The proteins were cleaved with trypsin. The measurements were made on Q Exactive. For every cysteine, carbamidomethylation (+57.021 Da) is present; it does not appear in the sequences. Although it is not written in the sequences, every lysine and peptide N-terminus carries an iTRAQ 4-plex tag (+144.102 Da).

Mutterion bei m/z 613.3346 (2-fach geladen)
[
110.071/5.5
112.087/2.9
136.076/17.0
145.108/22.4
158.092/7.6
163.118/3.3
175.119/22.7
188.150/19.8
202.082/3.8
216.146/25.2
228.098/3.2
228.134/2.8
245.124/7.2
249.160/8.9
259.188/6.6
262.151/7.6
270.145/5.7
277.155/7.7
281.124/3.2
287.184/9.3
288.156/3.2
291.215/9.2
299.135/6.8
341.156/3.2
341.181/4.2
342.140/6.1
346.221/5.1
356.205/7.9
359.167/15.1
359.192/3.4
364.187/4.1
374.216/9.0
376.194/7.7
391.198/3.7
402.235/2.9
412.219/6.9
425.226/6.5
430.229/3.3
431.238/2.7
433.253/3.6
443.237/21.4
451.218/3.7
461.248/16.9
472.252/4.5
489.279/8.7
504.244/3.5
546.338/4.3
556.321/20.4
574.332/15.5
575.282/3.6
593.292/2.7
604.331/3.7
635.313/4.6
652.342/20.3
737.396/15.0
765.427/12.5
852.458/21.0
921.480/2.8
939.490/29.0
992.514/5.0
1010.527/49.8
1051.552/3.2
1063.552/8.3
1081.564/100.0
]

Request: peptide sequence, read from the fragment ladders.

Precursor m/z = 613.3346, charge = 2+, neutral mass = 1224.655 Da.

The y ions, taken from the C-terminus, build up from water plus a proton (19.018):
y1 175.119: +156.101 = R
y2 262.151: +87.032 = S
y3 376.194: +114.043 = N
y4 489.279: +113.085 = L/I
y5 652.342: +163.063 = Y
y6 765.427: +113.085 = L/I
y7 852.458: +87.031 = S
y8 939.490: +87.032 = S
y9 1010.527: +71.037 = A
Beyond the last y ion, up to the whole peptide (MH+): 215.13 = A with the terminal +144.10

b series, read from the N-terminus, starting from a proton (1.007):
b1 216.146: +215.139 = A with the terminal +144.10
b2 287.184: +71.038 = A
b3 374.216: +87.032 = S
b4 461.248: +87.032 = S
b5 574.332: +113.084 = L/I
b6 737.396: +163.064 = Y
b 1051.552: +314.156 = perhaps Q + W (order unknown)
MH+ less water exceeds the last b ion by 156.10, corresponding to R

The peptide comes out as AASSIYINSR, calculated mass 1224.658 Da. Note that the steps do not separate L from I.

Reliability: very strong
Matched peaks: 175.119 y_1 | 262.151 y_2 | 376.194 y_3 | 489.279 y_4 | 652.342 y_5 | 765.427 y_6 | 852.458 y_7 | 939.490 y_8 | 1010.527 y_9 | 216.146 b_1 | 287.184 b_2 | 374.216 b_3 | 461.248 b_4 | 574.332 b_5 | 737.396 b_6 | 1051.552 b_9 | 158.092 y_1-NH3 | 245.124 y_2-NH3 | 359.167 y_3-NH3 | 472.252 y_4-NH3 | 635.313 y_5-NH3 | 921.480 y_8-H2O | 992.514 y_9-H2O | 356.205 b_3-H2O | 443.237 b_4-H2O | 556.321 b_5-H2O | 188.150 a_1 | 259.188 a_2 | 346.221 a_3 | 433.253 a_4 | 546.338 a_5 | 604.331 p-H2O++ | 202.082 NS internal | 228.134 IN internal | 249.160 IY-CO internal | 270.145 SSI-H2O internal | 277.155 IY internal | 288.156 SSI internal | 359.192 ASSI internal | 364.187 SIY internal | 391.198 YIN internal | 451.218 SSIY internal | 112.087 immonium R-NH3 | 136.076 immonium Y | 145.108 whole tag